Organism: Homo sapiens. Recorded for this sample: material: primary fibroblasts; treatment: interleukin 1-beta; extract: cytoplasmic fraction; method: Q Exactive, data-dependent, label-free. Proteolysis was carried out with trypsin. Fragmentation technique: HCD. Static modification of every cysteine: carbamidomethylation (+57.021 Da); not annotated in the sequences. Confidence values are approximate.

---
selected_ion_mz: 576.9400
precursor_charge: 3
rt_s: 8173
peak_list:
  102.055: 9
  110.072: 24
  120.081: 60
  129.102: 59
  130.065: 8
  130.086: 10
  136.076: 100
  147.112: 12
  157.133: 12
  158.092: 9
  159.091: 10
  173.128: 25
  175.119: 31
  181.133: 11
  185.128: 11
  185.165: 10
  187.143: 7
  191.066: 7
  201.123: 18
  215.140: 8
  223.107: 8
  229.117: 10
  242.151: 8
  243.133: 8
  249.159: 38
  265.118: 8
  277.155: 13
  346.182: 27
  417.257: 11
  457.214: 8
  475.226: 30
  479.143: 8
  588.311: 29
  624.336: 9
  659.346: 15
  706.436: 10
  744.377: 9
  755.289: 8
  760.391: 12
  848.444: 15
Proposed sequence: YLTM[+15.9949]DDLTTALEGNR (99%)
Modified residues: oxidation on M4
Formula: C72H117N19O28S
Precursor mass error: -3.1 ppm
Intensity explained: 57%
Backbone bonds with an ion: 8 of 14
Order taken from the database: Y1-L2, T3-D6, L7-T8, G13-N14
Labelled peaks:
mz,ion
175.119,y1
346.182,y3
475.226,y4
588.311,y5
659.346,y6
760.391,y7
277.155,b2
755.289,b6
158.092,y1-17
457.214,y4-18
249.159,a2
157.133,int(AL-28)
185.128,int(AL)
187.143,int(LT-28)
201.123,int(DL-28)
215.140,int(LT)
229.117,int(DL)
243.133,int(LE)
479.143,int(TM[+15.9949]DD)
102.055,imm(E)
136.076,imm(Y)